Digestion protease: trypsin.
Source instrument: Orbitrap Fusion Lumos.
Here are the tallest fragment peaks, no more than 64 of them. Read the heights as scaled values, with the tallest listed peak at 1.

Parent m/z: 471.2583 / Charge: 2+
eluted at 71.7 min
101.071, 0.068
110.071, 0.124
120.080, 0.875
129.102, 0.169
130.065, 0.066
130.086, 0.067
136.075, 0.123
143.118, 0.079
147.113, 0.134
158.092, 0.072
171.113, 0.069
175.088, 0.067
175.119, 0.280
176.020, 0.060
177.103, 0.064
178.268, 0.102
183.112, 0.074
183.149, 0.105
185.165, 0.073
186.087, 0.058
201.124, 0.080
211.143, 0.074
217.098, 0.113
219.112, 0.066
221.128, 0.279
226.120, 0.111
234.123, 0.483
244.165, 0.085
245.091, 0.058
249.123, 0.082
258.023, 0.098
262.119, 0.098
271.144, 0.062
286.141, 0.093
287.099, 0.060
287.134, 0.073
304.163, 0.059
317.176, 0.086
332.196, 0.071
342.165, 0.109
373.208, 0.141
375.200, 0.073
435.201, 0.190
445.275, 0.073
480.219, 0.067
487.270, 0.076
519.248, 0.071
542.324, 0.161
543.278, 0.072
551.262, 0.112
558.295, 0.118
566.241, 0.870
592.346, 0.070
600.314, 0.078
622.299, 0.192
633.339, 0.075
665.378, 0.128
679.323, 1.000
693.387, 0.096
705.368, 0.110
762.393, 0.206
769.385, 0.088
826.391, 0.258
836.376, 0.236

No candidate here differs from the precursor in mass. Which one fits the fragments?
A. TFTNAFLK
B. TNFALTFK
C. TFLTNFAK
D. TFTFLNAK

Option: D; peptide: TFTFLNAK. b and y ions with a match: 4 for A, 1 for B, 3 for C and 6 for D.

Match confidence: 99%
Fragment assignments:
120.080  Imm-F
221.128  a2
129.102  y1-H2O
147.113  y1
693.387  y6
249.123  b2
201.124  y2-NH3
445.275  y4
332.196  y3
592.346  y5
130.086  y1-NH3